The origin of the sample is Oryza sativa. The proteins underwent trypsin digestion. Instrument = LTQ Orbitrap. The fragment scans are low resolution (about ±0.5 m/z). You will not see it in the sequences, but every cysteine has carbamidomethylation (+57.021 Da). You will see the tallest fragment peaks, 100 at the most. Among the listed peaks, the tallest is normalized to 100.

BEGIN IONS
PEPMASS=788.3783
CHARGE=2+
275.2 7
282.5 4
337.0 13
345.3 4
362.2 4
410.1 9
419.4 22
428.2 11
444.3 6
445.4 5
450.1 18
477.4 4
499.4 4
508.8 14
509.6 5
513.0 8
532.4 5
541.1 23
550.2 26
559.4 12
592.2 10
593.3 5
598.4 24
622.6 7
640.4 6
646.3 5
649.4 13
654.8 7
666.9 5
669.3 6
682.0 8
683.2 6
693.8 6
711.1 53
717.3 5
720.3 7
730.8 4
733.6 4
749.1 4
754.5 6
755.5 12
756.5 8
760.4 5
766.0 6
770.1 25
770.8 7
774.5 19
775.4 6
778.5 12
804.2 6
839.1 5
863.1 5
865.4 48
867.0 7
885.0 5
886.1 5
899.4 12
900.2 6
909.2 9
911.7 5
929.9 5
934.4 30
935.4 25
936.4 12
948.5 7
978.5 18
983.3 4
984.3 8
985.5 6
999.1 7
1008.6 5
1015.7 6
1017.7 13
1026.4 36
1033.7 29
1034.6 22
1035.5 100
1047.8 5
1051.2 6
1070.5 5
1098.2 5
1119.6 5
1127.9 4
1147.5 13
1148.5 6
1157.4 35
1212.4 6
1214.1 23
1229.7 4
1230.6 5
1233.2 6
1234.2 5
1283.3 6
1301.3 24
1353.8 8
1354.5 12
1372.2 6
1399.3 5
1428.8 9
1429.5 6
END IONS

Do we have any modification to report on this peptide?
Yes, this peptide carries cyclisation to pyroglutamate on the N-terminus.

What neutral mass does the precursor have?
1574.742 Da, the result of (m/z minus 1.00728) times 2.

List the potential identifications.
(pyro)-QGVCIGLSEVMGSAGK
Reliability: high
Competing matches: nothing close

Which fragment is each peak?
y_3 275.2, y_4 362.2, b_4-H2O 410.1, b_4 428.2, a_5 513.0, b_5 541.1, y_6 550.2, b_6 598.4, y_7 649.4, b_7 711.1, y_8-H2O 760.4, y_8 778.5, y_9 865.4, a_9 899.4, y_10 978.5, b_10 1026.4, y_11 1035.5, b_11 1157.4, b_13 1301.3, b_14-H2O 1354.5, b_15 1429.5

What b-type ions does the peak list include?
b4, b5, b6, b7, b10, b11, b13 and b15.

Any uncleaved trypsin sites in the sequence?
No site was missed.

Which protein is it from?
HEAT repeat, putative (Q53K35), residues 1901 to 1916; the same sequence is also encoded elsewhere (other genes: 5).

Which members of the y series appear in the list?
y3, y4, y6, y7, y8, y9, y10 and y11.